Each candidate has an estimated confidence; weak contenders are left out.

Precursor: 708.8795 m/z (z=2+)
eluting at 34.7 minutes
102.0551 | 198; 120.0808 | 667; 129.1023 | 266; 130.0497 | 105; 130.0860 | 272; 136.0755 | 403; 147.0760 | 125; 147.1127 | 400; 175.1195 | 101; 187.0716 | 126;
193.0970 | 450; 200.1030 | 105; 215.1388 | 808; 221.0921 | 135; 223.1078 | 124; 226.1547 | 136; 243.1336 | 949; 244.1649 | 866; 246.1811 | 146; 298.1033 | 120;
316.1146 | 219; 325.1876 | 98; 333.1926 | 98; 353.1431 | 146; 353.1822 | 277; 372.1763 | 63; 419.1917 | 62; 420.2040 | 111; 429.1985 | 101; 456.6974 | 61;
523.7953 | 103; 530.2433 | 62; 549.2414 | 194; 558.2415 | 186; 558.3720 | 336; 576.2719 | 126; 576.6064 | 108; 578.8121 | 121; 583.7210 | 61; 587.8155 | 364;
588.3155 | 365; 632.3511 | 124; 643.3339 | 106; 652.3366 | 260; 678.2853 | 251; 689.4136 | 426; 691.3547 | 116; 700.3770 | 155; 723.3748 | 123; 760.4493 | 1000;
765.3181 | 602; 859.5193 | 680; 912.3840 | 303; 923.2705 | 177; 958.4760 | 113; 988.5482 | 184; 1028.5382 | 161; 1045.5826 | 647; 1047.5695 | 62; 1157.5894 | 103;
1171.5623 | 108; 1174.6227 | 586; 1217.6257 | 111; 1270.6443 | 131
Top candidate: LEEGEVAMGRVVK
Confidence in the match: 0.99
Other possibilities: n/a
Mods: none
Formula: C60H105N17O20S
Calculated monoisotopic mass: 1415.7442 Da
Precursor error: +0.1 ppm
Protein match: Protein RRP5 homolog (PDCD11, Q14690)
Residues: 1227-1239
Species: Homo sapiens
Precursor neutral mass: 1415.744 Da
Peak assignments: 102.0551 (imm. E); 129.1023 (y1-H2O); 130.0860 (y1-NH3); 147.1127 (y1); 187.0716 (EG internal); 215.1388 (a2); 243.1336 (b2); 246.1811 (y2); 298.1033 (EEG-H2O internal); 316.1146 (EEG internal); 372.1763 (b3); 429.1985 (b4); 530.2433 (a5); 558.2415 (b5); 558.3720 (y5); 578.8121 (y11-H2O++); 587.8155 (y11++); 588.3155 (y11++ M+1); 643.3339 (y12-H2O++); 652.3366 (y12++); 689.4136 (y6); 760.4493 (y7); 859.5193 (y8); 1045.5826 (y10); 1157.5894 (y11-NH3); 1174.6227 (y11); 1270.6443 (b12)

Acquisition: Sample organism: Homo sapiens. Recorded for this sample: method: Q Exactive, LC-MS/MS. Digest: trypsin. Fragmentation: HCD.